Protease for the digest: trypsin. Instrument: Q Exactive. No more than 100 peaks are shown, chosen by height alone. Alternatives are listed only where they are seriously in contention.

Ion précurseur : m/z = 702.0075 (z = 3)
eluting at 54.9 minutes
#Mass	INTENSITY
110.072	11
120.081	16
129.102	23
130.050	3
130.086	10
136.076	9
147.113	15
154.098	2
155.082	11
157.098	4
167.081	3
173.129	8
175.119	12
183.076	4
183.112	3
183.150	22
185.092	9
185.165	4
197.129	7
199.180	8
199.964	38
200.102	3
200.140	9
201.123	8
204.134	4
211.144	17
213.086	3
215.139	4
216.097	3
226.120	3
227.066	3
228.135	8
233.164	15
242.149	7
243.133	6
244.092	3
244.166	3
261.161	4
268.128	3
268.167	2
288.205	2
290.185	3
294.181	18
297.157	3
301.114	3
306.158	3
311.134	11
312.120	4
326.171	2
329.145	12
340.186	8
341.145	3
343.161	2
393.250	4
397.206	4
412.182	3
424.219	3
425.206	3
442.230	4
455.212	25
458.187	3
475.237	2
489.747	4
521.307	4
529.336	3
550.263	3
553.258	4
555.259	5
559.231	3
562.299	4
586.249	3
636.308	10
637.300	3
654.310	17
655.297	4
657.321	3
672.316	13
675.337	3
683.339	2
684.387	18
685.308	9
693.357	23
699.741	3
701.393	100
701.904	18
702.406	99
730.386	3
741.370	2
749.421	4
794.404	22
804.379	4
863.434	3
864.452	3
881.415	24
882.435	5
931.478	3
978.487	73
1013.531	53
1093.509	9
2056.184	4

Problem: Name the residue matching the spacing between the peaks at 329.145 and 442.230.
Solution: The gap equals 113.085 and corresponds to leucine or isoleucine (L/I), which has a residue mass of 113.084.

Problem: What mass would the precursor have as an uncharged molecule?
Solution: The m/z less the proton mass (1.00728), all multiplied by 3, is 2103.001 Da.

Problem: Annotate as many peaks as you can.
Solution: [(147.113, "y1"), (294.181, "y2"), (393.250, "y3"), (197.129, "y3^2"), (521.307, "y4"), (261.161, "y4^2"), (693.357, "y6"), (794.404, "y7"), (978.487, "y9"), (489.747, "y9^2"), (1093.509, "y10"), (200.102, "b2"), (329.145, "b3"), (442.230, "b4"), (672.316, "b6"), (129.102, "y1-H2O"), (130.086, "y1-NH3"), (183.076, "b2-NH3"), (311.134, "b3-H2O"), (312.120, "b3-NH3"), (424.219, "b4-H2O"), (425.206, "b4-NH3"), (553.258, "b5-H2O"), (654.310, "b6-H2O"), (655.297, "b6-NH3"), (864.452, "b8-H2O"), (301.114, "int. GDQ"), (340.186, "int. PLE"), (343.161, "int. DQV"), (455.212, "int. PLED"), (458.187, "int. PSTGD"), (586.249, "int. PSTGDQ"), (120.081, "imm F")]

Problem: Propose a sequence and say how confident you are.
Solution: QAEIETPLEDPSTGDQVFK - 99%

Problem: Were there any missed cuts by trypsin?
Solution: Zero.

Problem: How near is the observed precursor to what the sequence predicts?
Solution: -0.1 ppm, based on a calculated m/z of 702.0075.

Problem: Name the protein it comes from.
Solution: V-type proton ATPase subunit a (LOC727630, A0A7M7SQF7), residues 209 to 227.